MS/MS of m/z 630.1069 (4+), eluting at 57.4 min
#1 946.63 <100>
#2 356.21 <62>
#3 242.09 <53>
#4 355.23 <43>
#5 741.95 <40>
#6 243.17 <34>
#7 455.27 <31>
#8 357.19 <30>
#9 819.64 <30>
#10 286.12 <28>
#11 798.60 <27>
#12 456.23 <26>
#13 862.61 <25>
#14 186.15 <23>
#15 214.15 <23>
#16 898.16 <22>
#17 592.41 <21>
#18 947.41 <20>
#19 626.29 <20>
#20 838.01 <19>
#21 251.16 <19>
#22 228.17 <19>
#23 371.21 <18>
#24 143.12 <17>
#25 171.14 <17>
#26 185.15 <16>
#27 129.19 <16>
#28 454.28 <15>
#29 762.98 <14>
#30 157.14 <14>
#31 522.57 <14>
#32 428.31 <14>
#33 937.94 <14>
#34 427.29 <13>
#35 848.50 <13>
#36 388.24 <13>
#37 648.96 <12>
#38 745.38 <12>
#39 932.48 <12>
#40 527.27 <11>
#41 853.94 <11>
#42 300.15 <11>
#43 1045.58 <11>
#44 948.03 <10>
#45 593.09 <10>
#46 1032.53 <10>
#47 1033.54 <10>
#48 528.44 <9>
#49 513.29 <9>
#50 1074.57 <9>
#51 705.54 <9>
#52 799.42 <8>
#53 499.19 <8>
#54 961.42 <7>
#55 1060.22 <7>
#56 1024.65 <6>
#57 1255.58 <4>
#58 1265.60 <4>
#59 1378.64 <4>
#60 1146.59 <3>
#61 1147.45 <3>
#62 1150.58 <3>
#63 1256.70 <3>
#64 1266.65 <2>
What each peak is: [(1255.58, "y11"), (741.95, "y13(2+) +NI"), (798.60, "y14(2+) +I"), (862.61, "y15(2+) +Q"), (898.16, "y16(2+) +A"), (946.63, "y17(2+) +P"), (1024.65, "y19(2+) +GV"), (1060.22, "y20(2+) +A"), (171.14, "b2 +VA"), (286.12, "b3 +D"), (527.27, "b6 +IAG"), (626.29, "b7 +V"), (1150.58, "b22(2+)"), (129.19, "y1-H2O"), (428.31, "y4-H2O"), (143.12, "a2"), (371.21, "a4"), (499.19, "a6"), (593.09, "y10(2+) or y16-H2O(3+)"), (1256.70, "y11 13C")]
Sequences that fit: {"VADIAGVPAQINIAEVRKPELDAK": 0.99}
Explained intensity: 35%
Cleavages seen: 12 of 23
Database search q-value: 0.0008
Termini: one end was not made by the enzyme

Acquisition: Digestion enzyme: trypsin. Fragmentation: HCD; instrument: Orbitrap Fusion. Low-resolution MS/MS; allow 0.5 m/z on fragment masses.